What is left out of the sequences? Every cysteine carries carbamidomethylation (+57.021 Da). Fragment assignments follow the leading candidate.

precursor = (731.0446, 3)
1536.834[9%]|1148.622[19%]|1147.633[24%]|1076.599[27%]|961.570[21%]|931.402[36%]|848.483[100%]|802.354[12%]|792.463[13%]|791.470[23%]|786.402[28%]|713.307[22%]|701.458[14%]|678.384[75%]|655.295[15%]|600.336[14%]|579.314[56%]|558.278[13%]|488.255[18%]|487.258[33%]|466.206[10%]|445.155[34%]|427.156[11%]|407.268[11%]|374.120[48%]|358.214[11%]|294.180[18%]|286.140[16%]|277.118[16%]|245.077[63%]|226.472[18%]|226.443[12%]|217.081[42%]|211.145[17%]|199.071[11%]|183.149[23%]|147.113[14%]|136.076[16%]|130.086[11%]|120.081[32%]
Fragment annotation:
m/z 147.113: y1+ +K
m/z 294.180: y2+ +F
m/z 407.268: y3+ +L
m/z 579.314: y5+ +GD
m/z 678.384: y6+ +V
m/z 791.470: y7+ +I
m/z 848.483: y8+ +G
m/z 961.570: y9+ +L
m/z 1076.599: y10+ +D
m/z 1147.633: y11+ +A
m/z 1536.834: y14+ +FEI
m/z 245.077: b2+ +DE
m/z 374.120: b3+ +E
m/z 445.155: b4+ +A
m/z 655.295: b6+ +PI
m/z 802.354: b7+ +F
m/z 931.402: b8+ +E
m/z 130.086: y1-NH3+
m/z 217.081: a2+
m/z 183.149: int. PI-CO
m/z 211.145: int. PI
m/z 277.118: int. FE
m/z 286.140: int. DLG
m/z 358.214: int. PIF
m/z 487.258: int. PIFE
m/z 600.336: int. PIFEI
m/z 120.081: F immonium
Top candidate: DEEAPIFEIADLGIVGDLFK (0.99)
Modifications: none
Theoretical neutral mass: 2190.1096 Da
Precursor mass error: +1.1 ppm
Matched intensity: 80%
Bonds covered: 16 of 19
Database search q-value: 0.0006

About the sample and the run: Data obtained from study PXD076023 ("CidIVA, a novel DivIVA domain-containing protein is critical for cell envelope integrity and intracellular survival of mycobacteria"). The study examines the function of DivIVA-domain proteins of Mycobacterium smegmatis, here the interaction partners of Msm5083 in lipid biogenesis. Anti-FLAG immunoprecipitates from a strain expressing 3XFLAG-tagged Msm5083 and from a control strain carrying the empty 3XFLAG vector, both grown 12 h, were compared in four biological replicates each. Proteolytic enzyme: trypsin. Fragmentation was carried out by HCD, with orbitrap as the instrument.